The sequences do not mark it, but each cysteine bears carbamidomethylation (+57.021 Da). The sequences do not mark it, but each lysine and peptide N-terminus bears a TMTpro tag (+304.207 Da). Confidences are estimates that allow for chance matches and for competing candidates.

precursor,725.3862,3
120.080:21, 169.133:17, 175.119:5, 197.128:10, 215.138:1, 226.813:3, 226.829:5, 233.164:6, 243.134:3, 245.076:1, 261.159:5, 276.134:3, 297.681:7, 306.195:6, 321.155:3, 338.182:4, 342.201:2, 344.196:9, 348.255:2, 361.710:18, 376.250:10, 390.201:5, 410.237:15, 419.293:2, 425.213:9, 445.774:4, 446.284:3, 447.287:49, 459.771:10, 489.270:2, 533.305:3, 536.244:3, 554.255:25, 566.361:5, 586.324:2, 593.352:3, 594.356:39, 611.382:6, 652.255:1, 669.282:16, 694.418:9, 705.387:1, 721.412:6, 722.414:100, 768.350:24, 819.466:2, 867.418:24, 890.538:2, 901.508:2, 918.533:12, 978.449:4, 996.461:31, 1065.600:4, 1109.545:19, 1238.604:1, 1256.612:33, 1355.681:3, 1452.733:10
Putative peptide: AAFQPVFLEVVDESYR
Probability correct: 99%
PTMs: only the fixed ones | Elemental formula: C95[13C]7H153N21[15N]2O29 | Theoretical neutral mass: 2173.1380 Da | Error: -0.6 ppm | Bonds covered: 15 of 15 | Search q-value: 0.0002 | Measured neutral mass: 2173.137 Da | Order not fixed by the main ion series: none
Annotation: 175.119: y1 | 338.182: y2 | 425.213: y3 | 554.255: y4 | 669.282: y5 | 768.350: y6 | 867.418: y7 | 996.461: y8 | 1109.545: y9 | 1256.612: y10 | 1355.681: y11 | 1452.733: y12 | 376.250: b1 | 447.287: b2 | 594.356: b3 | 722.414: b4 | 819.466: b5 | 918.533: b6 | 1065.600: b7 | 321.155: y2-NH3 | 536.244: y4-H2O | 652.255: y5-NH3 | 978.449: y8-H2O | 1238.604: y10-H2O | 705.387: b4-NH3 | 901.508: b6-NH3 | 348.255: a1 | 419.293: a2 | 566.361: a3 | 694.418: a4 | 890.538: a6 | 169.133: PV-CO internal | 197.128: PV internal | 215.138: LE-CO internal | 233.164: FL-CO internal | 243.134: LE internal | 245.076: DE internal | 261.159: FL internal | 276.134: FQ internal | 342.201: LEV internal | 344.196: PVF internal | 390.201: FLE internal | 489.270: VFLE internal | 586.324: PVFLE internal | 120.080: Imm-F

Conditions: Proteolysis: trypsin. Acquired on Orbitrap Fusion Lumos.